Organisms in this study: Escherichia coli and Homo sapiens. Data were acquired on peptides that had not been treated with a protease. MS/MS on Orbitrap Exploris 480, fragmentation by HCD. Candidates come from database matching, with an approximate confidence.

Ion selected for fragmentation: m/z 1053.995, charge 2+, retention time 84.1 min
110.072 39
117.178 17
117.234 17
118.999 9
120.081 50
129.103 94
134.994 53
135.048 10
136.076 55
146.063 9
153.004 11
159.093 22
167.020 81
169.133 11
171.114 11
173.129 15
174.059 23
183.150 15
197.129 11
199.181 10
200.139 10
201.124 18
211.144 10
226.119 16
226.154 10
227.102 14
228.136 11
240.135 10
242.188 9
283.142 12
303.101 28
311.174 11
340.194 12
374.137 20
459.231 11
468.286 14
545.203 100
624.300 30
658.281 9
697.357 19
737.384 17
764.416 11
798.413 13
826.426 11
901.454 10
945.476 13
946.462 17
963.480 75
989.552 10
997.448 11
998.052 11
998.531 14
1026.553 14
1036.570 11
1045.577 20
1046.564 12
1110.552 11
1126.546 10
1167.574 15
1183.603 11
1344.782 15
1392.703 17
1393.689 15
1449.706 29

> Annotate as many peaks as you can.
545.203 = b5, 963.480 = y8, 120.081 = imm. F, 624.300 = y5, 1449.706 = y13, 303.101 = b2, 174.059 = b1, 374.137 = b3, 697.357 = internal PELKND, 946.462 = y8-NH3, 737.384 = y6, 1167.574 = y10, 468.286 = internal PELK, 945.476 = y8-H2O, 283.142 = internal GPQ, 228.136 = internal GLG, 1110.552 = y9, 997.448 = b10, 658.281 = b6, 146.063 = a1

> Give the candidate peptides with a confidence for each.
(ac)-MEANGLGPQGFPELKNDTF
Assignment confidence: 99%

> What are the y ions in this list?
y5, y6, y8, y9, y10 and y13.